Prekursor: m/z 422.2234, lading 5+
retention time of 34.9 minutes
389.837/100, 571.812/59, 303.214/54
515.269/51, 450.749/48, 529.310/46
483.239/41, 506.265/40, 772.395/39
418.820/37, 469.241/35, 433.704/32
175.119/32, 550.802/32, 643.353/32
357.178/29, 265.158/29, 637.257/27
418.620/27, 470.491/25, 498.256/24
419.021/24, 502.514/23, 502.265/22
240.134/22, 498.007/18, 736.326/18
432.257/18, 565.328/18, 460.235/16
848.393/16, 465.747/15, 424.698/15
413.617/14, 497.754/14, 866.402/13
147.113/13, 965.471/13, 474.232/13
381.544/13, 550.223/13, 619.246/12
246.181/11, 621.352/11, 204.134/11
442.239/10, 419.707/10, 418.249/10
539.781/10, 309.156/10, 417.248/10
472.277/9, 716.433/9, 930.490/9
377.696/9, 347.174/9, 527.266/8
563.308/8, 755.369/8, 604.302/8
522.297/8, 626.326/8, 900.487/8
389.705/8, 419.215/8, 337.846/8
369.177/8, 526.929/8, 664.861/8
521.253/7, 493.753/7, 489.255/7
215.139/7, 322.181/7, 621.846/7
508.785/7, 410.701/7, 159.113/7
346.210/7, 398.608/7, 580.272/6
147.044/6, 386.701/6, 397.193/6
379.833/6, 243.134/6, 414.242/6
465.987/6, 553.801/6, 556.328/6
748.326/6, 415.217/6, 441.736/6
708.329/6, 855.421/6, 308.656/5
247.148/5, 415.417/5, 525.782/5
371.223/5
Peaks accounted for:
y1	175.119
y2	303.214
y3	432.257
y4	529.310
y4^2+	265.158
y5	643.353
y5^2+	322.181
y6	772.395
y6^2+	386.701
y7	900.487
y7^2+	450.749
y8^2+	515.269
y9^2+	571.812
y9^3+	381.544
y10^2+	621.352
y11^2+	664.861
b5^2+	308.656
b7	866.402
b7^2+	433.704
b8	965.471
b8^2+	483.239
b9^2+	539.781
b10^2+	604.302
b13^3+	526.929
y3-18	414.242
y5-17	626.326
y6-17	755.369
y6-18^2+	377.696
y7-17^2+	442.239
y8-18^2+	506.265
b7-18	848.393
b7-18^2+	424.698
b8-18^2+	474.232
prec-18^5+	418.620
prec-17^5+	418.820
internal-LE-28	215.139
internal-LE	243.134
internal-KENP	469.241
internal-DRDY	550.223
prec-17^5+ iso1	419.021
b13^3+ iso1	527.266
Top candidate: TKDRDYSVLEKENPEKR
Estimated probability: 99%
Calculated monoisotopic mass: 2106.0705 Da
Share of listed intensity explained: 54%
Organism: Homo sapiens
Measured neutral mass: 2106.081 Da
Residues the ladder does not order: T1-D5

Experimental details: Taxon: Homo sapiens. Experimental condition: strain: HEK293T; material: cells. Enzyme: trypsin. Fragmentation type: HCD.